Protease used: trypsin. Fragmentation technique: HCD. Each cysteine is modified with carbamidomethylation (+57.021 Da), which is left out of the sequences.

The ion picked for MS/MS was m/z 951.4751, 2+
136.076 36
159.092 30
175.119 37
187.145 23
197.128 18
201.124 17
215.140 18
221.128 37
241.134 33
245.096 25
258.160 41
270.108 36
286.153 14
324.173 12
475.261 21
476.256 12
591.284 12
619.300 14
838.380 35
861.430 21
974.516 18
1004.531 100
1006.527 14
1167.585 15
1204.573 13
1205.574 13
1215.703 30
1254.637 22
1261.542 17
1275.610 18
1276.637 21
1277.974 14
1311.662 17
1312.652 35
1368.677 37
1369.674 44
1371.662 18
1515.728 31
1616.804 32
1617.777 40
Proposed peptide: WVTFGGSYPGSLAAWFR, very strong
Mods: none | Formula: C93H124N22O22 | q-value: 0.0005 | Neutral mass: 1900.936 Da | Stretches of unproven order: W1-V2, P9-F16
What each peak is: 136.076 is immonium Y; 159.092 is immonium W; 175.119 is y1; 201.124 is internal-VT; 258.160 is a2; 286.153 is b2; 591.284 is b5; 619.300 is y11-NH3²⁺; 1004.531 is y9; 1167.585 is y10; 1254.637 is y11; 1311.662 is y12; 1368.677 is y13; 1369.674 is y13 iso1; 1515.728 is y14; 1616.804 is y15